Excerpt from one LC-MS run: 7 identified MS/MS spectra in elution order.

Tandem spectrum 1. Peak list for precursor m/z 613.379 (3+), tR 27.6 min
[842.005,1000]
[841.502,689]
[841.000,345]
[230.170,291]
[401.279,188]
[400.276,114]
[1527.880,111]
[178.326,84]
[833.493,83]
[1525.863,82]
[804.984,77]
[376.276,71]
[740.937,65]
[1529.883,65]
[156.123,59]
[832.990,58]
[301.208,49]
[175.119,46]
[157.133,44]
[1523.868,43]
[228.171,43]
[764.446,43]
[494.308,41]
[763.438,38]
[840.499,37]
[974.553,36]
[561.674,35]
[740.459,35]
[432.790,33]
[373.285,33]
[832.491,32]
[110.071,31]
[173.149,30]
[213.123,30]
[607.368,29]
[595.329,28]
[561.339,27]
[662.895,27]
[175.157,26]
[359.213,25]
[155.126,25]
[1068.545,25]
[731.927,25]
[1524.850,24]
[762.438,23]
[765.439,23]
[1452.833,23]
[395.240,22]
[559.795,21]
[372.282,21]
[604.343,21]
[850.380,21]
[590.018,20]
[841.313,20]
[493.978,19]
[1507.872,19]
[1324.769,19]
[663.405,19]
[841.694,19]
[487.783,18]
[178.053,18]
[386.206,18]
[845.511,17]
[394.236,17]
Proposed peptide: [TMT6plex]-EK[TMT6plex]EEMK[TMT6plex]K[TMT6plex]
Chance of being right: 90%
Not ruled out: none in contention
Calculated monoisotopic mass: 1837.1154 Da | Bond coverage: 4 of 6 | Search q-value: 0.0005 | Neutral mass: 1837.115 Da
Peaks accounted for:
[842.005,1000] unknown
[841.502,689] unknown
[841.000,345] unknown
[230.170,291] intact tag
[401.279,188] unknown
[400.276,114] unknown
[1527.880,111] unknown
[178.326,84] unknown
[833.493,83] unknown
[1525.863,82] unknown
[804.984,77] unknown
[376.276,71] y1
[740.937,65] unknown
[1529.883,65] unknown
[156.123,59] unknown
[832.990,58] unknown
[301.208,49] unknown
[175.119,46] unknown
[157.133,44] unknown
[1523.868,43] unknown
[228.171,43] unknown
[764.446,43] unknown
[494.308,41] unknown
[763.438,38] unknown
[840.499,37] unknown
[974.553,36] b4
[561.674,35] unknown
[740.459,35] y6(2+)
[432.790,33] y3(2+)
[373.285,33] unknown
[832.491,32] unknown
[110.071,31] unknown
[173.149,30] unknown
[213.123,30] unknown
[607.368,29] p-18(3+)
[595.329,28] unknown
[561.339,27] unknown
[662.895,27] unknown
[175.157,26] unknown
[359.213,25] b1
[155.126,25] unknown
[1068.545,25] unknown
[731.927,25] b6(2+)
[1524.850,24] unknown
[762.438,23] unknown
[765.439,23] unknown
[1452.833,23] unknown
[395.240,22] unknown
[559.795,21] unknown
[372.282,21] unknown
[604.343,21] unknown
[850.380,21] unknown
[590.018,20] unknown
[841.313,20] unknown
[493.978,19] y6(3+)
[1507.872,19] unknown
[1324.769,19] unknown
[663.405,19] unknown
[841.694,19] unknown
[487.783,18] b4(2+)
[178.053,18] unknown
[386.206,18] unknown
[845.511,17] b3
[394.236,17] unknown

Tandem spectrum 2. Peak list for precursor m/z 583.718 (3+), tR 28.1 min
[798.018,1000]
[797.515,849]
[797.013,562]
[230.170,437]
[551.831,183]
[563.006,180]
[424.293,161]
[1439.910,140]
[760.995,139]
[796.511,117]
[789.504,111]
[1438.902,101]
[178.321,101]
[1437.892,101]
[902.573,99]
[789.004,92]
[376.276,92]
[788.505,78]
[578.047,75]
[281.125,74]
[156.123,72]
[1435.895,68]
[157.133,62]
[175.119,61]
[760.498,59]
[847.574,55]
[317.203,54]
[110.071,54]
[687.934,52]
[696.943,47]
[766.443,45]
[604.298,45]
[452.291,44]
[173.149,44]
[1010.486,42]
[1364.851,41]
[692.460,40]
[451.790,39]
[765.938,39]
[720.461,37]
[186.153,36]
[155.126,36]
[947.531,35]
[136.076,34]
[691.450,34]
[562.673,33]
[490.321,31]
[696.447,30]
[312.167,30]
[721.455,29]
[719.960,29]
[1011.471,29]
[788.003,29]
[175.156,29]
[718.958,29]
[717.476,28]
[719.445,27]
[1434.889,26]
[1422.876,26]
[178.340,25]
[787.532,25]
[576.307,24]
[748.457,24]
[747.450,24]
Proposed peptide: [TMT6plex]-SLK[TMT6plex]DK[TMT6plex]NK[TMT6plex]
Chance of being right: 90%
Not ruled out: none in contention
Calculated monoisotopic mass: 1748.1331 Da | Bond coverage: 4 of 6 | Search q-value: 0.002 | Neutral mass: 1748.132 Da
Peaks accounted for:
[798.018,1000] unknown
[797.515,849] unknown
[797.013,562] unknown
[230.170,437] intact tag
[551.831,183] unknown
[563.006,180] unknown
[424.293,161] y3(2+)
[1439.910,140] unknown
[760.995,139] unknown
[796.511,117] unknown
[789.504,111] unknown
[1438.902,101] unknown
[178.321,101] unknown
[1437.892,101] unknown
[902.573,99] b4
[789.004,92] unknown
[376.276,92] y1
[788.505,78] unknown
[578.047,75] p-17(3+)
[281.125,74] unknown
[156.123,72] unknown
[1435.895,68] unknown
[157.133,62] unknown
[175.119,61] unknown
[760.498,59] unknown
[847.574,55] y3
[317.203,54] b1
[110.071,54] unknown
[687.934,52] unknown
[696.943,47] unknown
[766.443,45] unknown
[604.298,45] unknown
[452.291,44] b4(2+) M+1
[173.149,44] unknown
[1010.486,42] unknown
[1364.851,41] unknown
[692.460,40] unknown
[451.790,39] b4(2+)
[765.938,39] unknown
[720.461,37] unknown
[186.153,36] unknown
[155.126,36] unknown
[947.531,35] unknown
[136.076,34] unknown
[691.450,34] unknown
[562.673,33] unknown
[490.321,31] y2
[696.447,30] unknown
[312.167,30] unknown
[721.455,29] unknown
[719.960,29] unknown
[1011.471,29] unknown
[788.003,29] unknown
[175.156,29] unknown
[718.958,29] unknown
[717.476,28] unknown
[719.445,27] unknown
[1434.889,26] unknown
[1422.876,26] unknown
[178.340,25] unknown
[787.532,25] unknown
[576.307,24] unknown
[748.457,24] unknown
[747.450,24] unknown

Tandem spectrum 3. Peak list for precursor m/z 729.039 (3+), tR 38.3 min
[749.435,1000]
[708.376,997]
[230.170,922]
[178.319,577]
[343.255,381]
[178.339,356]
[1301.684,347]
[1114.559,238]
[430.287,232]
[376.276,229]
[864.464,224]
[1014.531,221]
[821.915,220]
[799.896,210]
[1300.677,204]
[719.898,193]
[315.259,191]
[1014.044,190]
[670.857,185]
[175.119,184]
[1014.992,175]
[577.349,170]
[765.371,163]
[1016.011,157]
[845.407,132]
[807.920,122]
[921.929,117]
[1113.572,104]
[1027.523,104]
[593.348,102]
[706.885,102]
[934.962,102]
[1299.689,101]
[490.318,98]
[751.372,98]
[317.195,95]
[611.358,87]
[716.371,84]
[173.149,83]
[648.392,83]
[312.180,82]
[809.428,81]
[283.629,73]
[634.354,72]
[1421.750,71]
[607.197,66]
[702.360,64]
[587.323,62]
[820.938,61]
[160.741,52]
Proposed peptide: [TMT6plex]-LEDEEARGSGGAGALPEAAR
Chance of being right: 90%
Not ruled out: none in contention
Calculated monoisotopic mass: 2184.0974 Da | Bond coverage: 9 of 19 | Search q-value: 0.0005 | Neutral mass: 2184.095 Da
Peaks accounted for:
[749.435,1000] unknown
[708.376,997] unknown
[230.170,922] intact tag
[178.319,577] unknown
[343.255,381] b1
[178.339,356] unknown
[1301.684,347] unknown
[1114.559,238] unknown
[430.287,232] unknown
[376.276,229] unknown
[864.464,224] unknown
[1014.531,221] unknown
[821.915,220] b15(2+)
[799.896,210] y17(2+)
[1300.677,204] unknown
[719.898,193] unknown
[315.259,191] a1
[1014.044,190] unknown
[670.857,185] y15(2+)
[175.119,184] y1
[1014.992,175] unknown
[577.349,170] unknown
[765.371,163] b14(2+)
[1016.011,157] unknown
[845.407,132] b5
[807.920,122] unknown
[921.929,117] y19(2+)
[1113.572,104] y13
[1027.523,104] unknown
[593.348,102] unknown
[706.885,102] unknown
[934.962,102] b17(2+)
[1299.689,101] unknown
[490.318,98] unknown
[751.372,98] unknown
[317.195,95] y3
[611.358,87] unknown
[716.371,84] b4
[173.149,83] unknown
[648.392,83] unknown
[312.180,82] unknown
[809.428,81] unknown
[283.629,73] unknown
[634.354,72] unknown
[1421.750,71] unknown
[607.197,66] unknown
[702.360,64] unknown
[587.323,62] b3
[820.938,61] unknown
[160.741,52] unknown

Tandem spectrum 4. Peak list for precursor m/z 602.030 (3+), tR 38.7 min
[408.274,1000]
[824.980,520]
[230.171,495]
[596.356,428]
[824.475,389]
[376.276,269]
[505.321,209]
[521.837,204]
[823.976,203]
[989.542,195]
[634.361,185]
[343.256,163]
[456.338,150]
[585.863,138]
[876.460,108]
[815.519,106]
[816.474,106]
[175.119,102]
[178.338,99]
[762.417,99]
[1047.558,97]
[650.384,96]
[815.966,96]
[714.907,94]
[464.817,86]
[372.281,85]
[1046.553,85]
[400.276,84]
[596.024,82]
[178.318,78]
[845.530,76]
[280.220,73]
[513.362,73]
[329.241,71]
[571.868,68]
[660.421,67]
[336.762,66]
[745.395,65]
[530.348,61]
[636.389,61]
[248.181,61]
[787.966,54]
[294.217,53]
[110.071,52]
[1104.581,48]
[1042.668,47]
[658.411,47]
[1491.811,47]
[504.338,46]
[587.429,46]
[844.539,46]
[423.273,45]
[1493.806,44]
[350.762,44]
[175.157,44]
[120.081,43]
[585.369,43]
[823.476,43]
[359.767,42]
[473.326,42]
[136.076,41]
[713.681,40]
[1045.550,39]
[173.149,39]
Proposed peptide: [TMT6plex]-K[TMT6plex]LDLNQEEK[TMT6plex]
Chance of being right: 99%
Not ruled out: none in contention
Calculated monoisotopic mass: 1803.0710 Da | Bond coverage: 8 of 8 | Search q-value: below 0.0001 | Neutral mass: 1803.068 Da
Peaks accounted for:
[408.274,1000] b3(2+)
[824.980,520] unknown
[230.171,495] intact tag
[596.356,428] p-17(3+)
[824.475,389] unknown
[376.276,269] y1
[505.321,209] y2
[521.837,204] b5(2+)
[823.976,203] unknown
[989.542,195] y6
[634.361,185] y3
[343.256,163] unknown
[456.338,150] unknown
[585.863,138] b6(2+)
[876.460,108] y5
[815.519,106] unknown
[816.474,106] unknown
[175.119,102] unknown
[178.338,99] unknown
[762.417,99] y4
[1047.558,97] unknown
[650.384,96] b7(2+)
[815.966,96] unknown
[714.907,94] b8(2+)
[464.817,86] b4(2+)
[372.281,85] unknown
[1046.553,85] unknown
[400.276,84] unknown
[596.024,82] p-18(3+)
[178.318,78] unknown
[845.530,76] unknown
[280.220,73] unknown
[513.362,73] unknown
[329.241,71] unknown
[571.868,68] unknown
[660.421,67] unknown
[336.762,66] unknown
[745.395,65] y4-17
[530.348,61] unknown
[636.389,61] unknown
[248.181,61] unknown
[787.966,54] unknown
[294.217,53] b1(2+)
[110.071,52] unknown
[1104.581,48] y7
[1042.668,47] b5
[658.411,47] unknown
[1491.811,47] unknown
[504.338,46] unknown
[587.429,46] b1
[844.539,46] unknown
[423.273,45] unknown
[1493.806,44] unknown
[350.762,44] b2(2+)
[175.157,44] unknown
[120.081,43] unknown
[585.369,43] unknown
[823.476,43] unknown
[359.767,42] unknown
[473.326,42] unknown
[136.076,41] unknown
[713.681,40] unknown
[1045.550,39] unknown
[173.149,39] unknown

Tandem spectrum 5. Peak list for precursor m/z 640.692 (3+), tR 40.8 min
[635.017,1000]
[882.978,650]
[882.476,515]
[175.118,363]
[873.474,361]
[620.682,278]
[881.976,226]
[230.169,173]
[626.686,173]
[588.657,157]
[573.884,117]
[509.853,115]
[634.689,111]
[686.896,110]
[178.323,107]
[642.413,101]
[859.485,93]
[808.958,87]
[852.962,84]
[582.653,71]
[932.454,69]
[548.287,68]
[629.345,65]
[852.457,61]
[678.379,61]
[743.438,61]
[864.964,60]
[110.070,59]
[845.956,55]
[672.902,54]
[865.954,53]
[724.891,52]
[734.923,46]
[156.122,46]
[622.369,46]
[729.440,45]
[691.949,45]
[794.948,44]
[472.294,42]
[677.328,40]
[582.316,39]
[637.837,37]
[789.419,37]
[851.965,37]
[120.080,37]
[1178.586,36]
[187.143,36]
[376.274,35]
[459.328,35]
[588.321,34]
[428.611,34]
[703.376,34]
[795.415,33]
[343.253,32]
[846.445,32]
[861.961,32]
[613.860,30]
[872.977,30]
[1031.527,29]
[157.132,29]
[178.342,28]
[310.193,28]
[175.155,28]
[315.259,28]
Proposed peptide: [TMT6plex]-IEREK[TMT6plex]EELMER
Chance of being right: 99%
Not ruled out: none in contention
Calculated monoisotopic mass: 1919.0552 Da | Bond coverage: 8 of 10 | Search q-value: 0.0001 | Neutral mass: 1919.054 Da
Peaks accounted for:
[635.017,1000] p-17(3+)
[882.978,650] unknown
[882.476,515] unknown
[175.118,363] y1
[873.474,361] b10(2+)
[620.682,278] unknown
[881.976,226] unknown
[230.169,173] intact tag
[626.686,173] unknown
[588.657,157] unknown
[573.884,117] unknown
[509.853,115] unknown
[634.689,111] p-18(3+)
[686.896,110] b7(2+)
[178.323,107] unknown
[642.413,101] unknown
[859.485,93] unknown
[808.958,87] b9(2+)
[852.962,84] unknown
[582.653,71] unknown
[932.454,69] unknown
[548.287,68] y4
[629.345,65] unknown
[852.457,61] unknown
[678.379,61] b7-17(2+)
[743.438,61] b8(2+)
[864.964,60] b10-17(2+)
[110.070,59] unknown
[845.956,55] unknown
[672.902,54] unknown
[865.954,53] unknown
[724.891,52] y9(2+)
[734.923,46] b8-17(2+)
[156.122,46] unknown
[622.369,46] b6(2+)
[729.440,45] unknown
[691.949,45] unknown
[794.948,44] unknown
[472.294,42] b2
[677.328,40] y5
[582.316,39] y7(2+)
[637.837,37] y8-18(2+)
[789.419,37] y10(2+)
[851.965,37] unknown
[120.080,37] unknown
[1178.586,36] unknown
[187.143,36] unknown
[376.274,35] unknown
[459.328,35] unknown
[588.321,34] unknown
[428.611,34] unknown
[703.376,34] unknown
[795.415,33] unknown
[343.253,32] b1
[846.445,32] unknown
[861.961,32] unknown
[613.860,30] b6-17(2+)
[872.977,30] unknown
[1031.527,29] unknown
[157.132,29] unknown
[178.342,28] unknown
[310.193,28] unknown
[175.155,28] unknown
[315.259,28] a1

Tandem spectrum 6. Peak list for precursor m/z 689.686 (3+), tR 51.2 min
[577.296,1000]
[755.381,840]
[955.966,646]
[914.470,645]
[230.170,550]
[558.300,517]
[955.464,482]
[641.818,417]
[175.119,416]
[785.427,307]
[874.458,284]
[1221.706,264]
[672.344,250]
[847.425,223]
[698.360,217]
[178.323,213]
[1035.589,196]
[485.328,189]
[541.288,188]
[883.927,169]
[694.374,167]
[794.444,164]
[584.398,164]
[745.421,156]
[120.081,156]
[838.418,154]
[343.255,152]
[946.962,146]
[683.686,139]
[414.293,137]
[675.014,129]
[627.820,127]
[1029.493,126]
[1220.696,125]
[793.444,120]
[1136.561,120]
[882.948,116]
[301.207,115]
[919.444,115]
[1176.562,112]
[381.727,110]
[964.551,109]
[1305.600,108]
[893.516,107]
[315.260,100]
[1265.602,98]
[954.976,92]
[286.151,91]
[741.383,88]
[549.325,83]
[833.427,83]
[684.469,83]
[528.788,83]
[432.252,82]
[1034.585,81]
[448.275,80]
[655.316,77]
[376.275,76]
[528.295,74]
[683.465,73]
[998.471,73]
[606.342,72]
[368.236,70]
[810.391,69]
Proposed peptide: [TMT6plex]-AFTGREFDELNPSAQR
Chance of being right: 99%
Not ruled out: none in contention
Calculated monoisotopic mass: 2066.0384 Da | Bond coverage: 14 of 15 | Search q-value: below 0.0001 | Neutral mass: 2066.036 Da
Peaks accounted for:
[577.296,1000] b8(2+)
[755.381,840] b11(2+)
[955.966,646] unknown
[914.470,645] y8
[230.170,550] intact tag
[558.300,517] y5
[955.464,482] unknown
[641.818,417] b9(2+)
[175.119,416] y1
[785.427,307] y7
[874.458,284] b6-17
[1221.706,264] unknown
[672.344,250] y6
[847.425,223] b13(2+)
[698.360,217] b10(2+)
[178.323,213] unknown
[1035.589,196] unknown
[485.328,189] unknown
[541.288,188] unknown
[883.927,169] y15(2+)
[694.374,167] unknown
[794.444,164] unknown
[584.398,164] unknown
[745.421,156] b5-17
[120.081,156] immonium F
[838.418,154] b13-18(2+)
[343.255,152] unknown
[946.962,146] b15(2+)
[683.686,139] p-18(3+)
[414.293,137] unknown
[675.014,129] unknown
[627.820,127] unknown
[1029.493,126] y9
[1220.696,125] unknown
[793.444,120] unknown
[1136.561,120] b8-17
[882.948,116] b14(2+)
[301.207,115] b1
[919.444,115] unknown
[1176.562,112] y10
[381.727,110] b5(2+)
[964.551,109] unknown
[1305.600,108] y11
[893.516,107] unknown
[315.260,100] unknown
[1265.602,98] b9-17
[954.976,92] unknown
[286.151,91] y2-17
[741.383,88] unknown
[549.325,83] b3
[833.427,83] unknown
[684.469,83] unknown
[528.788,83] unknown
[432.252,82] unknown
[1034.585,81] unknown
[448.275,80] b2
[655.316,77] y6-17
[376.275,76] unknown
[528.295,74] unknown
[683.465,73] unknown
[998.471,73] unknown
[606.342,72] b4
[368.236,70] unknown
[810.391,69] y14(2+)
Likely co-fragmented peptide: [TMT6plex]-LAAVVSAC[Carbamidomethyl]K[TMT6plex] [z=2] - 376.275 is y1, 414.293 is b2, 485.328 is b3, 584.398 is b4, 683.465 is b5, 694.374 is y4, 793.444 is y5, 1034.585 is y8

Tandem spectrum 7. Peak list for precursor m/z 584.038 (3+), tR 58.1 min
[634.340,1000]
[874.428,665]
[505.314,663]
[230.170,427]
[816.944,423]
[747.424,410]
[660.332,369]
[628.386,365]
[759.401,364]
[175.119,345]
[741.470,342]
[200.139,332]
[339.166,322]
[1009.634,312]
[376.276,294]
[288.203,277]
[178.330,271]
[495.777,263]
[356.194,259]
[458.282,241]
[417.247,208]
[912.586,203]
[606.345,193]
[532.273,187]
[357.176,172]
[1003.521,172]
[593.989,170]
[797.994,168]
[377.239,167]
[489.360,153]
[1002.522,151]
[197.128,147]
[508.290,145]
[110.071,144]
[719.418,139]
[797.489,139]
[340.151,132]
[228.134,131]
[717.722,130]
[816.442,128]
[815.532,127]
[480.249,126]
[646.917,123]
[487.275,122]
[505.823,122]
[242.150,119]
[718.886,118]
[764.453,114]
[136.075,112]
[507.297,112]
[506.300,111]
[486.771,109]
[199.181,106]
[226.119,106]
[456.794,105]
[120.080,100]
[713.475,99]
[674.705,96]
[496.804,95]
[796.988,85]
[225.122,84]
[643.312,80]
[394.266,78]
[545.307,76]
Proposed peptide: [TMT6plex]-IDIGLPPPK[TMT6plex]VSR
Chance of being right: 99%
Not ruled out: none in contention
Calculated monoisotopic mass: 1749.0918 Da | Bond coverage: 6 of 11 | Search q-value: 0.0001 | Neutral mass: 1749.092 Da
Peaks accounted for:
[634.340,1000] unknown
[874.428,665] unknown
[505.314,663] y7(2+)
[230.170,427] intact tag
[816.944,423] unknown
[747.424,410] unknown
[660.332,369] unknown
[628.386,365] b4
[759.401,364] unknown
[175.119,345] y1
[741.470,342] b5
[200.139,332] unknown
[339.166,322] unknown
[1009.634,312] y7
[376.276,294] unknown
[288.203,277] unknown
[178.330,271] unknown
[495.777,263] unknown
[356.194,259] unknown
[458.282,241] b2
[417.247,208] unknown
[912.586,203] y6
[606.345,193] unknown
[532.273,187] unknown
[357.176,172] unknown
[1003.521,172] unknown
[593.989,170] unknown
[797.994,168] unknown
[377.239,167] unknown
[489.360,153] unknown
[1002.522,151] unknown
[197.128,147] unknown
[508.290,145] unknown
[110.071,144] unknown
[719.418,139] unknown
[797.489,139] unknown
[340.151,132] unknown
[228.134,131] unknown
[717.722,130] unknown
[816.442,128] unknown
[815.532,127] y5
[480.249,126] unknown
[646.917,123] y10(2+)
[487.275,122] unknown
[505.823,122] unknown
[242.150,119] unknown
[718.886,118] unknown
[764.453,114] unknown
[136.075,112] unknown
[507.297,112] unknown
[506.300,111] unknown
[486.771,109] unknown
[199.181,106] unknown
[226.119,106] unknown
[456.794,105] y6(2+)
[120.080,100] unknown
[713.475,99] a5
[674.705,96] unknown
[496.804,95] y7-17(2+)
[796.988,85] unknown
[225.122,84] unknown
[643.312,80] unknown
[394.266,78] unknown
[545.307,76] unknown

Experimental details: The sample was obtained from Homo sapiens. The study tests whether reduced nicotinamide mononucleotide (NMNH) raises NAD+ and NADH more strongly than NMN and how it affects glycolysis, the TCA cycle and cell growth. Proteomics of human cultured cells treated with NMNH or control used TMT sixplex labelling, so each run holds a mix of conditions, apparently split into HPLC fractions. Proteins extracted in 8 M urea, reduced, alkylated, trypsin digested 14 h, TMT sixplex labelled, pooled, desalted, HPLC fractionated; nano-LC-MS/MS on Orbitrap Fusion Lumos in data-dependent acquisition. Sample conditions: material: cultured cells. Protease: trypsin. Precursors were fragmented using HCD; instrument: Orbitrap Fusion Lumos.